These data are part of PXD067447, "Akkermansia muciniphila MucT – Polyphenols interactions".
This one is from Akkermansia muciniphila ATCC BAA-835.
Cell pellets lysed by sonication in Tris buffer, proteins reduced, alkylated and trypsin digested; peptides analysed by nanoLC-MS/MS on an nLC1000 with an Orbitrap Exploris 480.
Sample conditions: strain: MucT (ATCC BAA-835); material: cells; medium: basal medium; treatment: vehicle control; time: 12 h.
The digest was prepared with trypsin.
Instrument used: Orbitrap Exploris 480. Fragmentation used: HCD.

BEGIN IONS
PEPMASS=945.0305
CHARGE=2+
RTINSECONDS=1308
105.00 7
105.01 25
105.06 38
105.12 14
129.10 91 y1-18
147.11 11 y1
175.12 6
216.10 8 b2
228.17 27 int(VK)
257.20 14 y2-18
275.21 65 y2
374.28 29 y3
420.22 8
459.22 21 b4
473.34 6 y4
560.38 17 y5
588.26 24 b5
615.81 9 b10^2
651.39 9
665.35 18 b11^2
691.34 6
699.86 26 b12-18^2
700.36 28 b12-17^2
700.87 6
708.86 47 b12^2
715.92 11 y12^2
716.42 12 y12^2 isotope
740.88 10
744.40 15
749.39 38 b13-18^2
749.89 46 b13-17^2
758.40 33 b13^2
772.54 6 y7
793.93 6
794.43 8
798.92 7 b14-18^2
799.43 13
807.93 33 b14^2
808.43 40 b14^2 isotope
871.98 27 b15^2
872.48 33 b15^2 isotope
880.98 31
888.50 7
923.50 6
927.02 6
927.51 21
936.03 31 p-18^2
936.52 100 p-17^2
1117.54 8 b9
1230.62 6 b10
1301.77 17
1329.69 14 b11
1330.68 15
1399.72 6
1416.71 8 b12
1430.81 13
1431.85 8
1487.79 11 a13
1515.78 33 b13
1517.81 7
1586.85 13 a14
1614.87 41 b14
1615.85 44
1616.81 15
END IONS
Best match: NTKDEPRFELVSVVKK
Confidence: 0.99
PTMs: none
Monoisotopic mass: 1888.0418 Da
Mass error: +2.5 ppm
Backbone bonds with an ion: 10 of 15
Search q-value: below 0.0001
From protein: Uncharacterized protein (Amuc_1099, B2UR40)
Residues: 214-229
Taxon: Akkermansia muciniphila
Neutral mass: 1888.046 Da